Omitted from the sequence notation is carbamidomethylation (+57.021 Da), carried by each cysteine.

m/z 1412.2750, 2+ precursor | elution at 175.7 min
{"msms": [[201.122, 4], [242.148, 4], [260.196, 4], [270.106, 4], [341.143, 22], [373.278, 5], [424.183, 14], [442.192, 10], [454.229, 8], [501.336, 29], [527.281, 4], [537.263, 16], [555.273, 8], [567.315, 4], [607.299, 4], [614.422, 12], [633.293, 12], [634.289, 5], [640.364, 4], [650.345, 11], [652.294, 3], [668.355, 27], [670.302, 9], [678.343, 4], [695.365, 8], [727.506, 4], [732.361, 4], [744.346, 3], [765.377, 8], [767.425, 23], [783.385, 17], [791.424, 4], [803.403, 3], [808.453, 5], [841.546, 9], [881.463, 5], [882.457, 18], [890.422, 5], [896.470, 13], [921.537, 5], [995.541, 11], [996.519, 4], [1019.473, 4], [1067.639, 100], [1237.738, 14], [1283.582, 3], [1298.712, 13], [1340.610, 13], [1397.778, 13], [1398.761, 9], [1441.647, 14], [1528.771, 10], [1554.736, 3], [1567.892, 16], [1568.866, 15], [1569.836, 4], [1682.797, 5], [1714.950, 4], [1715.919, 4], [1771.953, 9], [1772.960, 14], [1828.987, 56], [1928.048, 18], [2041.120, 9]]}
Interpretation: DIPN(+0.98)GATLLVGGFGLCGIPENLIGALLK
Confidence: 85%
PTMs: deamidation on N4
Molecular formula: C128H211N31O38S
Calculated monoisotopic mass: 2822.5252 Da
Error: +3.6 ppm
Share of listed intensity explained: 61%
Backbone bonds with an ion: 16 of 27
Source protein: Succinyl-CoA:3-ketoacid coenzyme A transferase 1, mitochondrial (Oxct1, Q9D0K2)
Residues: 52-79
Precursor neutral mass: 2822.535 Da
Stretches of unproven order: D1-T7, G14-L15, G17-I18, P19-E20, G24-A25, L27-K28
Interpreted peaks:
ion	m/z
a2	201.122
IGA internal	242.148
y2	260.196
PN(+0.98)G internal	270.106
PEN internal	341.143
y3	373.278
PN(+0.98)GAT internal	442.192
IPEN internal	454.229
y5	501.336
PN(+0.98)GATL internal	555.273
PENLI internal	567.315
y6	614.422
b7-18	652.294
b7	670.302
y7	727.506
b8-18	765.377
b8	783.385
y8	841.546
b9	896.470
b10	995.541
y10	1067.639
y12	1237.738
y13	1397.778
y15	1567.892
y16	1714.950
y17	1771.953
y17 isotope	1772.960
y18	1828.987
y19	1928.048
y20	2041.120

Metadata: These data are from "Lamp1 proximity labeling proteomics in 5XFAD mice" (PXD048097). In terms of species, the sample is from Mus musculus. Experimental condition: treatment: proximity labeling with Lamp1 bait. The peptides result from digestion with trypsin. Instrument and fragmentation method: Q Exactive, HCD.